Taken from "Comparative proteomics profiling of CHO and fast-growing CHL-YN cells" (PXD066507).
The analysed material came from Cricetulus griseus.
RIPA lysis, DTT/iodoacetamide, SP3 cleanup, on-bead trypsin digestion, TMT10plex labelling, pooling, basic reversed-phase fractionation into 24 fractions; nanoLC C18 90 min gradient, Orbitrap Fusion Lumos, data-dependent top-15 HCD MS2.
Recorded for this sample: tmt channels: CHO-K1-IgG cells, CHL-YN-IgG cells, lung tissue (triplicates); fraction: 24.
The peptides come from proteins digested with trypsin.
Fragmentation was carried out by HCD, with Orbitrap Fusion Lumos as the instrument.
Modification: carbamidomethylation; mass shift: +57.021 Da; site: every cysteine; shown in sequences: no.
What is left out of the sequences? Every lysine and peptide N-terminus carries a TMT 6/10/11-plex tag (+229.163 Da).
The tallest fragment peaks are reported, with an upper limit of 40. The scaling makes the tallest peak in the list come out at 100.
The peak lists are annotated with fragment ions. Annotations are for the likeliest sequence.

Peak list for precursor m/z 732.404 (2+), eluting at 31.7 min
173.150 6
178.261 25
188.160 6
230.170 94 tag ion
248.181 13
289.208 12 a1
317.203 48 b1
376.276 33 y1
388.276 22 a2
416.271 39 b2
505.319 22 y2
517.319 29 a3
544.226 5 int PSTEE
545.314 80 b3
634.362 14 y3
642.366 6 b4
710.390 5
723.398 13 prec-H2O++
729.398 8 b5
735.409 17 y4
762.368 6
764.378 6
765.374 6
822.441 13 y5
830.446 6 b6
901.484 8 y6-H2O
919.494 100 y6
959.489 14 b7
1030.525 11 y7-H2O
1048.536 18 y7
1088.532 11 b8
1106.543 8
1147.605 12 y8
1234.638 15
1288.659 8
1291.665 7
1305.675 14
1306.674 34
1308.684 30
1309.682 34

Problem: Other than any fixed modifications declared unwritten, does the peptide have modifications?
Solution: No, nothing to report.

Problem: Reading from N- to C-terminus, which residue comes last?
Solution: Lysine, written K.

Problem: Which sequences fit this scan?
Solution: SVEPSTEEK
ID confidence: 0.99

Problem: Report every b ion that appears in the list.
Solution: b1, b2, b3, b4, b5, b6, b7 and b8.